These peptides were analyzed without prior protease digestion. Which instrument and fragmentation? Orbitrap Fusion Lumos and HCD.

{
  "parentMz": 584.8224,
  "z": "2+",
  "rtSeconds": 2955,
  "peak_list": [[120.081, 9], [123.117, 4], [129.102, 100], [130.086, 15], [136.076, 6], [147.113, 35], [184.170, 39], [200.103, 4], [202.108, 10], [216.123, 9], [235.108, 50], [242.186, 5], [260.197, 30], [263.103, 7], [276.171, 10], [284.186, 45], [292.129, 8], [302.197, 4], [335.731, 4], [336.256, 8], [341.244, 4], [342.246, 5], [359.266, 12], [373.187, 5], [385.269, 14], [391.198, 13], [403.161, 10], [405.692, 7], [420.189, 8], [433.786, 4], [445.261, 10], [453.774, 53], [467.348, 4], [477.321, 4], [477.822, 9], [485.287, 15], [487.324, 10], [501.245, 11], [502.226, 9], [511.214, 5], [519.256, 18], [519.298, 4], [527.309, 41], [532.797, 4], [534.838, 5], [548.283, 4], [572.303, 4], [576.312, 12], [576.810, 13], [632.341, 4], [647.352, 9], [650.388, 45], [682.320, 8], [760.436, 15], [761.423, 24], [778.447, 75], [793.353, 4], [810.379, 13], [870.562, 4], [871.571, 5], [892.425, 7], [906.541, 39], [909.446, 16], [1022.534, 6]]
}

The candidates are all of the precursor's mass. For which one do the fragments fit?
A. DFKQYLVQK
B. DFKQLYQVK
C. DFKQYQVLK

Which one? C, DFKQYQVLK. Tally of matched b and y ions: 12 for A, 11 for B and 17 for C.

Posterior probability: 99%
What each peak is: 120.081 -> F immonium | 129.102 -> y1-H2O | 130.086 -> y1-NH3 | 136.076 -> Y immonium | 147.113 -> y1 | 235.108 -> a2 | 242.186 -> y2-H2O | 260.197 -> y2 | 263.103 -> b2 | 276.171 -> internal FK | 292.129 -> internal QY | 359.266 -> y3 | 373.187 -> b3-H2O | 391.198 -> b3 | 405.692 -> b6 2+ | 420.189 -> internal QYQ | 445.261 -> y7-NH3 2+ | 453.774 -> y7 2+ | 487.324 -> y4 | 501.245 -> b4-H2O | 502.226 -> b4-NH3 | 519.256 -> b4 | 527.309 -> y8 2+ | 548.283 -> internal KQYQ | 576.312 -> p-NH3 2+ | 576.810 -> p-NH3 2+ 13C | 650.388 -> y5 | 682.320 -> b5 | 761.423 -> y6-NH3 | 778.447 -> y6 | 793.353 -> b6-NH3 | 810.379 -> b6 | 892.425 -> b7-NH3 | 906.541 -> y7 | 909.446 -> b7 | 1022.534 -> b8